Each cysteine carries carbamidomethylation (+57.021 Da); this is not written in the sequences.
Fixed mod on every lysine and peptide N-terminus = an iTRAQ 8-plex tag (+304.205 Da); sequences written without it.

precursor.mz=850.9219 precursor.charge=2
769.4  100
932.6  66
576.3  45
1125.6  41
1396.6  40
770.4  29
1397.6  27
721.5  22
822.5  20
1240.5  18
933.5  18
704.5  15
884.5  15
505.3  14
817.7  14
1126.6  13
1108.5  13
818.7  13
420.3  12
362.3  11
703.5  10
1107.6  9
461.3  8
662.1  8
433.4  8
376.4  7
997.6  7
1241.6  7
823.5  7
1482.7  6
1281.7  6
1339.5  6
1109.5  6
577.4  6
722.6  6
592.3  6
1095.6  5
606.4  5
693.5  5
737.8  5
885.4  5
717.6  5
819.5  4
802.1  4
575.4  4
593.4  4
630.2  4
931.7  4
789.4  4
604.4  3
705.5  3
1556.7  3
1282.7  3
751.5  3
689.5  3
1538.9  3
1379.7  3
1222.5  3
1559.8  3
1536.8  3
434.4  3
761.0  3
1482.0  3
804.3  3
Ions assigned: y4 (420.3), y6 (606.4), y7 (769.4), y8 (884.5), y9 (997.6), y10 (1125.6), y11 (1240.5), b1 (362.3), b2 (461.3), b3 (576.3), b4 (704.5), b5 (817.7), b6 (932.6), b7 (1095.6), b9 (1281.7), y7-H2O (751.5), y10-H2O (1107.6), y10-NH3 (1108.5), y11-H2O (1222.5), a2 (433.4), b3 M+1 (577.4), b4 M+1 (705.5), y7 M+1 (770.4), y8 M+1 (885.4), b6 M+1 (933.5), y10-NH3 M+1 (1109.5), y10 M+1 (1126.6), y11 M+1 (1241.6), b9 M+1 (1282.7)
Ranking: {"GVDQIDYGESSAR": 0.99}
Mods: only the fixed ones; Formula: C64[13C]7H113N20[15N]O27; Monoisotopic mass: 1699.8320 Da; Intensity explained: 65%; Cleavages seen: 8 of 12; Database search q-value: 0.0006; Protein: Serine/threonine-protein kinase haspin (Haspin, A6HGI0); Location: 267-279; Observed mass: 1699.829 Da; Residues whose order the peaks leave open: G8-E9, S10-R13

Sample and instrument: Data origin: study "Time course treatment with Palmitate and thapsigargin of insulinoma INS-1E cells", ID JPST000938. Biological source: Rattus rattus. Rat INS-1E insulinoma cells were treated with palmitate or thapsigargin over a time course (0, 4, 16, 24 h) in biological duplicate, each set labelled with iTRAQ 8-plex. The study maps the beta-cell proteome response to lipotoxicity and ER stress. Sample details: material: INS-1E insulinoma cells; strain: INS-1E. The protease used was trypsin. Mass spectrometer: LTQ Orbitrap Velos. Fragmentation method: CID. The fragment scans are low resolution (about ±0.5 m/z).